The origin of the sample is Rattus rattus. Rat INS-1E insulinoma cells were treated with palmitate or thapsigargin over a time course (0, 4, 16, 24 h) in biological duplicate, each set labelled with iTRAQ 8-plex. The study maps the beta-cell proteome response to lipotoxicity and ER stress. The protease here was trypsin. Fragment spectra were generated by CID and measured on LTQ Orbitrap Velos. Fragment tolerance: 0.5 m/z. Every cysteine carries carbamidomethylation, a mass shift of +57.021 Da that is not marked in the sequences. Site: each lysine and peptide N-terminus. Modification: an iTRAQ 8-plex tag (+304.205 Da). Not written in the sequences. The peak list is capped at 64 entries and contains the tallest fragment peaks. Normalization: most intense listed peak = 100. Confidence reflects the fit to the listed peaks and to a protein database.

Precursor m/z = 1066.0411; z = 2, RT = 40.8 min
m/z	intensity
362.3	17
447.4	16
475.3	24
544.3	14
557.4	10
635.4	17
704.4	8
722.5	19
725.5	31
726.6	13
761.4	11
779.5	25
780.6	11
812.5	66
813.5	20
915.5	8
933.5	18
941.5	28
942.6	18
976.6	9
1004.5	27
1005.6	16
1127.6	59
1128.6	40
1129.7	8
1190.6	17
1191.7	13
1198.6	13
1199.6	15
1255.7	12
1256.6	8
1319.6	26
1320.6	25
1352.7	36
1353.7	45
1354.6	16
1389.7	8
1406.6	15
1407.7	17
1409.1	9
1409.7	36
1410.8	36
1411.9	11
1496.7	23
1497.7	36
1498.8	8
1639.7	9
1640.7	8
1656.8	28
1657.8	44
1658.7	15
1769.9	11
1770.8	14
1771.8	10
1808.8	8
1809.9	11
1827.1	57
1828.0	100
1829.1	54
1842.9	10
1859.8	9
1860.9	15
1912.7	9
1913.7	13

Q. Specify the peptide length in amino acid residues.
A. Peptide length = 19 residues.

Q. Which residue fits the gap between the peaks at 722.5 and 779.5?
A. The step is 57.0; glycine (G) has residue mass 57.0 and matches it.

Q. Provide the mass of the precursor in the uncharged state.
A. 2130.068 Da, i.e. (m/z − 1.00728) × 2.

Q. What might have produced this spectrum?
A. {"GLCSGPGAGEESPAATLPR": "firm"}

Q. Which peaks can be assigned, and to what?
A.
362.3  b1
447.4  a2
475.3  b2
557.4  y5
635.4  b3
704.4  b4-H2O
722.5  b4
725.5  y7
726.6  y7 iso1
761.4  b5-H2O
779.5  b5
780.6  b5 iso1
812.5  y8
813.5  y8 iso1
915.5  b7-H2O
933.5  b7
941.5  y9
942.6  y9 iso1
976.6  a8
1004.5  b8
1005.6  b8 iso1
1127.6  y11
1128.6  y11 iso1
1190.6  b10
1191.7  b10 iso1
1198.6  y12
1255.7  y13
1256.6  y13 iso1
1319.6  b11
1320.6  b11 iso1
1352.7  y14
1406.6  b12
1409.7  y15
1410.8  y15 iso1
1496.7  y16
1639.7  y17-NH3
1640.7  y17-NH3 iso1
1656.8  y17
1769.9  y18
1770.8  y18 iso1
1859.8  b17

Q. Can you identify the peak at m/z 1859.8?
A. m/z 1859.8, ion b17, the first 17 residues (GLCSGPGAGEESPAATL), charge 1+.

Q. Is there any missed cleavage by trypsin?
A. Missed sites: 0.

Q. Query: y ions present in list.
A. y5, y7, y8, y9, y11, y12, y13, y14, y15, y16, y17 and y18.